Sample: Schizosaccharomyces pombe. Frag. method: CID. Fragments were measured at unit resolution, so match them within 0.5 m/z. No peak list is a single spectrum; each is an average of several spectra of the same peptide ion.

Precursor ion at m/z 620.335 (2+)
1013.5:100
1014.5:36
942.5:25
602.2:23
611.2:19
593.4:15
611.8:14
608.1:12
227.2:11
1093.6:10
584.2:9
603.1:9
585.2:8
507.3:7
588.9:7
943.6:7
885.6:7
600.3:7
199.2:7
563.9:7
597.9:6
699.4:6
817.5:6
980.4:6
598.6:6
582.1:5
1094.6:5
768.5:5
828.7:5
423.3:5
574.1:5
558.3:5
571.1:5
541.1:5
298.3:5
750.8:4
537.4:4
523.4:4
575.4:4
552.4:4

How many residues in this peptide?
11 residues in total.

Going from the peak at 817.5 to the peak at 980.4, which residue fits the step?
gap=162.9; residue=tyrosine (Y); residue mass=163.1

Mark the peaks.
423.3 y3
552.4 y4
699.4 y5
885.6 y7
942.5 y8
1013.5 y9
507.3 y9++
563.9 y10++
227.2 b2
298.3 b3
817.5 b8
980.4 b9
1093.6 b10
523.4 b6-H2O
199.2 a2
611.2 parent-H2O++
943.6 y8 13C
1014.5 y9 13C
1094.6 b10 13C

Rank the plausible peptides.
ILAGGEFEYIK [very strong, 99%]

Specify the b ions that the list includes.
b2, b3, b8, b9 and b10.